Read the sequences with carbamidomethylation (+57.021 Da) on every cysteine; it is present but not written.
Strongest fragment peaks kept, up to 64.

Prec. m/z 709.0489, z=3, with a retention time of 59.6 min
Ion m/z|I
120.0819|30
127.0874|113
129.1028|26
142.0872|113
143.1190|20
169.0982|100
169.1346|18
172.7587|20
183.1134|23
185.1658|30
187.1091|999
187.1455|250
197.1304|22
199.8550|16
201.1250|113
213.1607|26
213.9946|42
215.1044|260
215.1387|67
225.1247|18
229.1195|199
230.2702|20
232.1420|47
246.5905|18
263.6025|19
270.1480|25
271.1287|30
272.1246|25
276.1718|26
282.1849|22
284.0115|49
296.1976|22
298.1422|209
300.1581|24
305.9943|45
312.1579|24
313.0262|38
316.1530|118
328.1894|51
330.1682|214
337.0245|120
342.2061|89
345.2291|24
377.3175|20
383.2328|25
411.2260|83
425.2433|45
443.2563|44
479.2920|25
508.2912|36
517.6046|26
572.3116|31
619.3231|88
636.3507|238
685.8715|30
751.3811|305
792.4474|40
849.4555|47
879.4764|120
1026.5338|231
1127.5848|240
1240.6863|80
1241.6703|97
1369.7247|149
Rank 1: DVTLDLVELTFKDQYIGR [almost certain, 99%]
Calculated monoisotopic mass: 2124.1103 Da
Share of listed intensity explained: 77%
Source protein: GATOR1 complex protein DEPDC5 (DEPDC5, O75140)
Residues: 94-111
Species: Homo sapiens
Measured neutral mass: 2124.125 Da
Stretches of unproven order: D1-V2, L4-V7, G17-R18
Peak identities: 120.0819 (immonium F) | 183.1134 (internal VT-H2O) | 185.1658 (internal LV-CO) | 187.1091 (a2) | 187.1455 (internal TL-CO) | 197.1304 (internal TL-H2O) | 201.1250 (internal VT) | 213.1607 (internal LV) | 215.1044 (b2) | 215.1387 (internal TL) | 229.1195 (internal LD) | 232.1420 (y2) | 276.1718 (internal FK) | 298.1422 (b3-H2O) | 312.1579 (internal TLD-H2O) | 316.1530 (b3) | 328.1894 (internal DLV) | 330.1682 (internal TLD) | 342.2061 (internal LDL) | 345.2291 (y3) | 411.2260 (b4-H2O) | 443.2563 (internal TLDL) | 508.2912 (y4) | 619.3231 (y5-NH3) | 636.3507 (y5) | 751.3811 (y6) | 879.4764 (y7) | 1026.5338 (y8) | 1127.5848 (y9) | 1240.6863 (y10) | 1369.7247 (y11)

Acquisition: Organism: Homo sapiens. The protease here was trypsin. Fragmentation mode: HCD.